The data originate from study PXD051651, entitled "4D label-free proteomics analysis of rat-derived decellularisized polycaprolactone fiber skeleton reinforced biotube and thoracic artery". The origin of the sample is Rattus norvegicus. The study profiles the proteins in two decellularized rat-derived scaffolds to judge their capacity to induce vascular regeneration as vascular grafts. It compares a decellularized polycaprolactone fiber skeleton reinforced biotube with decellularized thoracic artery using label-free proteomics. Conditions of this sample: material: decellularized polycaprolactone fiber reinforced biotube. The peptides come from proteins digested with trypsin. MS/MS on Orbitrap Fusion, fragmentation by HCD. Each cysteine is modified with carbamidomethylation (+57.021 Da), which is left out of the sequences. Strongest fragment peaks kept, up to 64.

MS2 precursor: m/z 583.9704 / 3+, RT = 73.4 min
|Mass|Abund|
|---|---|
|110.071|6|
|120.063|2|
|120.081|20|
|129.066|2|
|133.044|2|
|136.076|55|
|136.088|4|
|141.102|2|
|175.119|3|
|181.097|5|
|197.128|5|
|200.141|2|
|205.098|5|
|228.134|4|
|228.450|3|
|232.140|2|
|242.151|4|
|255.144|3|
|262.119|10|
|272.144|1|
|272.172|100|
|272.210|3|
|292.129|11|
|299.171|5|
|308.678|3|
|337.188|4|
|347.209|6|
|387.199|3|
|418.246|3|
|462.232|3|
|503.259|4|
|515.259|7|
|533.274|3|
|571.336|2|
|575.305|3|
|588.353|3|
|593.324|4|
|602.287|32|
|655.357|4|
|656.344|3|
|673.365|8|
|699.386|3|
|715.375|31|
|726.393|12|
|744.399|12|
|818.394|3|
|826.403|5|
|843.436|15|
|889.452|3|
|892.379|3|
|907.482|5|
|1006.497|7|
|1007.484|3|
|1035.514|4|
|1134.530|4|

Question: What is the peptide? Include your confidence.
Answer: FGGLAGLGAYQLSQDPR
Match confidence: 99%
Other contenders: none close

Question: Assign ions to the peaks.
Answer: 120.081 [immonium F]; 129.066 [internal-AG]; 136.076 [immonium Y]; 175.119 [y1]; 205.098 [b2]; 228.134 [internal-GGL]; 242.151 [internal-QL]; 255.144 [y2-NH3]; 262.119 [b3]; 272.172 [y2]; 292.129 [internal-YQ]; 299.171 [internal-GGLA]; 387.199 [y3]; 503.259 [b6]; 515.259 [y4]; 602.287 [y5]; 655.357 [b8-H2O]; 673.365 [b8]; 715.375 [y6]; 726.393 [b9-H2O]; 744.399 [b9]; 826.403 [y7-NH3]; 843.436 [y7]; 889.452 [b10-H2O]; 907.482 [b10]; 1006.497 [y8]; 1035.514 [b11]

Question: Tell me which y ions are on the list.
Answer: y1, y2, y3, y4, y5, y6, y7 and y8.

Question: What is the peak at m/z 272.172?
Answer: The ion y2 accounts for m/z 272.172: the last 2 residues (PR), charge 1+.